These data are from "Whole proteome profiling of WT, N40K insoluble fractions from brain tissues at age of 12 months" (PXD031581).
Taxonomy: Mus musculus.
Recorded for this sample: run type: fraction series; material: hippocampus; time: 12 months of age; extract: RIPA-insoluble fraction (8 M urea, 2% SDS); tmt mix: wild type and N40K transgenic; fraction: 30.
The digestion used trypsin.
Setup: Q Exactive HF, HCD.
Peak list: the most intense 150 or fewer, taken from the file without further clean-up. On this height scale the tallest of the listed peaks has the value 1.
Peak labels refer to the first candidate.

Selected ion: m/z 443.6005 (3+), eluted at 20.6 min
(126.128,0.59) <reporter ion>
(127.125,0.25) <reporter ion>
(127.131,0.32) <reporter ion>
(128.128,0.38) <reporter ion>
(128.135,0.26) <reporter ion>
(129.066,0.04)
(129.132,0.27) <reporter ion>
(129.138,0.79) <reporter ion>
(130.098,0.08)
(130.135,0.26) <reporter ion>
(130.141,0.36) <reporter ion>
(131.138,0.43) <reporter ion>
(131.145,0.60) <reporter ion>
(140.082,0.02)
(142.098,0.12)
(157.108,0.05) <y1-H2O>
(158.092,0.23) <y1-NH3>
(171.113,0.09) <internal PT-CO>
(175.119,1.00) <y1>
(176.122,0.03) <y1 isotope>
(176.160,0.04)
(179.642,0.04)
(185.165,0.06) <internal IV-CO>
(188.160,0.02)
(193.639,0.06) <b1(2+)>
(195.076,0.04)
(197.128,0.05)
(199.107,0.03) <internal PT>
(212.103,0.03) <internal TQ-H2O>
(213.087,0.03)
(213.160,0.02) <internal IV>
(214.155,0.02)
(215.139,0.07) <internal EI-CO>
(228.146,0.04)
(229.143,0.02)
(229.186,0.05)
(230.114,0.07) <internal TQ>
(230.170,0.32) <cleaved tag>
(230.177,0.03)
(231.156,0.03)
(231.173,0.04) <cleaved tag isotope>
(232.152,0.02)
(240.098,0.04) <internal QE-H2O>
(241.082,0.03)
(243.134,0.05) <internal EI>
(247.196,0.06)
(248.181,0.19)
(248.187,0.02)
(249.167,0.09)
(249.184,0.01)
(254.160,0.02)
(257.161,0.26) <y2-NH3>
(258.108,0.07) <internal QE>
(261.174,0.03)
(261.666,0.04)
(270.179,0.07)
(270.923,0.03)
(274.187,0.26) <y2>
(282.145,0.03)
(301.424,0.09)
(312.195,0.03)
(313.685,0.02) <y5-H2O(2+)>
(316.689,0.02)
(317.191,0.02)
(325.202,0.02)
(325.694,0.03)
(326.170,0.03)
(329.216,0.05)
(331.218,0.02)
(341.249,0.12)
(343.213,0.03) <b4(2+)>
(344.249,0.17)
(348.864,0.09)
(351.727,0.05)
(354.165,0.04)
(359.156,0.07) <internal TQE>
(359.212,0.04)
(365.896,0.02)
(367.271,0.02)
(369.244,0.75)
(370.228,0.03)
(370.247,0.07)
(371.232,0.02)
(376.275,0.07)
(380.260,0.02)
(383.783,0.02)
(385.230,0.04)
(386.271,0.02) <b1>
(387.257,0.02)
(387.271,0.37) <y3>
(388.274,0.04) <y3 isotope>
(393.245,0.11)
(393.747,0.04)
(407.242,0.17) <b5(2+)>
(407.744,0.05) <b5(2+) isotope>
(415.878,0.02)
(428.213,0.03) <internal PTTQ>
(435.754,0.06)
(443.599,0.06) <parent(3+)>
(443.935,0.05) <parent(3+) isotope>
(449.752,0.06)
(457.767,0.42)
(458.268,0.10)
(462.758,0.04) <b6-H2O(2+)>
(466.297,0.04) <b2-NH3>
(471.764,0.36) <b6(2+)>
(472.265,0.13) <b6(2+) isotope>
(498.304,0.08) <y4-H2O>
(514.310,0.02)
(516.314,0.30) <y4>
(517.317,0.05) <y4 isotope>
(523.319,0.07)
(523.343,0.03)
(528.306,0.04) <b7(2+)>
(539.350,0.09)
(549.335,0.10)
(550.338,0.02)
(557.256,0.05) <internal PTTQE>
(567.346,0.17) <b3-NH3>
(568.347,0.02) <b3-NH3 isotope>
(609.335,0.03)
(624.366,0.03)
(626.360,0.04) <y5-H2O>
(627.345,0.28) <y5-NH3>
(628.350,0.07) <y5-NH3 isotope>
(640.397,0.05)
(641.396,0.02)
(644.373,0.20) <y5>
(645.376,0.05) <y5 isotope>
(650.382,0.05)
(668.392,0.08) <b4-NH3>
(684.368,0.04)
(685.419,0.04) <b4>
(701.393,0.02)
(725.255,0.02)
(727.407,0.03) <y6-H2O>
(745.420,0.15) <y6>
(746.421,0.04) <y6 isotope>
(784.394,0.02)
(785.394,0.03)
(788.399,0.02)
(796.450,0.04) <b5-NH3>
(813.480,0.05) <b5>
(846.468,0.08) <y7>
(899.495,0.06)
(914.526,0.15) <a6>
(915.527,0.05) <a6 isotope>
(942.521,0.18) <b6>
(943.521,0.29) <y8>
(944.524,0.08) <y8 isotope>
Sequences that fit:
- [TMT6plex]-RPTTQEIVR - 99%
Chemical formula: C54[13C]4H102N17[15N]O17
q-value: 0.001
Protein: Basement membrane-specific heparan sulfate proteoglycan core protein (Hspg2, Q05793)
Organism: Mus musculus
Order not shown by the fragments: none